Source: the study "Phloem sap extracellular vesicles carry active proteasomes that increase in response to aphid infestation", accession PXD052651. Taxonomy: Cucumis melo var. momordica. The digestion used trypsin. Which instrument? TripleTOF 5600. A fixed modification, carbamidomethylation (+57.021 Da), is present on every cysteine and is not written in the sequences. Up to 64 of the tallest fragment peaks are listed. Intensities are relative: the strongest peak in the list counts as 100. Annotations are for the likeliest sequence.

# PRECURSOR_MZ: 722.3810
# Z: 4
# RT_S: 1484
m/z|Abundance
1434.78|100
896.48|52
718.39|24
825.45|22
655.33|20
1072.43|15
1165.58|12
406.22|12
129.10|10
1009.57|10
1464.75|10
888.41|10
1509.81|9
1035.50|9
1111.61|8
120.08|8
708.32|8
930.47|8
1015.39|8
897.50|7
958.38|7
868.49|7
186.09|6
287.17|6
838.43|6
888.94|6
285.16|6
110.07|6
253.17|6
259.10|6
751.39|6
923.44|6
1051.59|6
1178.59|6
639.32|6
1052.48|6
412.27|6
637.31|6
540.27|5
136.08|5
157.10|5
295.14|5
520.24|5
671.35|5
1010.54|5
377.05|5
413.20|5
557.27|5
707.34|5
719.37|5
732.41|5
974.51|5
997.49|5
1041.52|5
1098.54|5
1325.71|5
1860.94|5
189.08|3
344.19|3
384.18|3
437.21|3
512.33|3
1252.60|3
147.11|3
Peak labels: immonium H 110.07 | y1+ 147.11 | b3+ 287.17 | b4-H2O+ 406.22 | int(GIHE) 437.21 | b16+++ 540.27 | y5+ 655.33 | y6-NH3+ 751.39 | y7+ 825.45 | b17++ 838.43 | b18++ 888.94 | y8+ 896.48 | b19-H2O++ 930.47 | y9+ 1009.57 | y13+ 1325.71 | b14+ 1464.75 | y15+ 1509.81 | b19-NH3+ 1860.94
Best hit: TGKHPGQLKDDVTSPGGTTIAGIHELEK (0.90)
Chemical formula: C124H204N36O43; Precursor error: +2.3 ppm; Bond coverage: 12 of 27; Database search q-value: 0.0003; Order not fixed by the main ion series: T1-K3, H4-T13, G22-I23, H24-E27